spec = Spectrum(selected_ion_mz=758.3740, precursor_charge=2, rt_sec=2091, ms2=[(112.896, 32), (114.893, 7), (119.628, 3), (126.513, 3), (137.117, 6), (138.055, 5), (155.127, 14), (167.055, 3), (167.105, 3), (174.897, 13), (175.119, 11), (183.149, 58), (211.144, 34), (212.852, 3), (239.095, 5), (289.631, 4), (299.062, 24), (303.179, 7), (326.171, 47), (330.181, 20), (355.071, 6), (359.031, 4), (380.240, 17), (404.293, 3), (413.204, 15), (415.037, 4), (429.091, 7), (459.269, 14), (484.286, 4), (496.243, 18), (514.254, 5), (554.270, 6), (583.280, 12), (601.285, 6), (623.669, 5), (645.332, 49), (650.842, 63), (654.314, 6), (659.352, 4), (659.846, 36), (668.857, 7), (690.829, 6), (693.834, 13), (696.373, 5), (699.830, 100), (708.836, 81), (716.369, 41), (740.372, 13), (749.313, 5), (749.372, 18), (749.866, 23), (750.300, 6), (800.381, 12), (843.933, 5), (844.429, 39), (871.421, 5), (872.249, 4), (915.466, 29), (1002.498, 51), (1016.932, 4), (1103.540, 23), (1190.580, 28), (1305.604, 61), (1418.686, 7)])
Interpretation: PLDSTSAQAGEGVQR
Posterior probability: 99%
Formula: C61H102N20O25
Monoisotopic mass: 1514.7325 Da
Precursor mass error: +0.6 ppm
Explained intensity: 53%
Bonds covered: 12 of 14
Organism: Homo sapiens
Neutral mass: 1514.733 Da
Residues whose order the peaks leave open: G10-E11, G12-V13
Fragment matches:
m/z 175.119: y1
m/z 183.149: a2
m/z 211.144: b2
m/z 303.179: y2
m/z 326.171: b3
m/z 413.204: b4
m/z 459.269: y4
m/z 496.243: b5-H2O
m/z 514.254: b5
m/z 583.280: b6-H2O
m/z 601.285: b6
m/z 645.332: y6
m/z 654.314: b7-H2O
m/z 716.369: y7
m/z 749.372: parent-H2O(2+)
m/z 749.866: parent-NH3(2+)
m/z 800.381: b8
m/z 844.429: y8
m/z 871.421: b9
m/z 915.466: y9
m/z 1002.498: y10
m/z 1103.540: y11
m/z 1190.580: y12
m/z 1305.604: y13
m/z 1418.686: y14

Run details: Sample species: Homo sapiens. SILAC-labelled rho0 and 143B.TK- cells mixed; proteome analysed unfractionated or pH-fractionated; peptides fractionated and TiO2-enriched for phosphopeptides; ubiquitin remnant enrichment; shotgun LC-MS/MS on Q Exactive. Fragmentation method: HCD.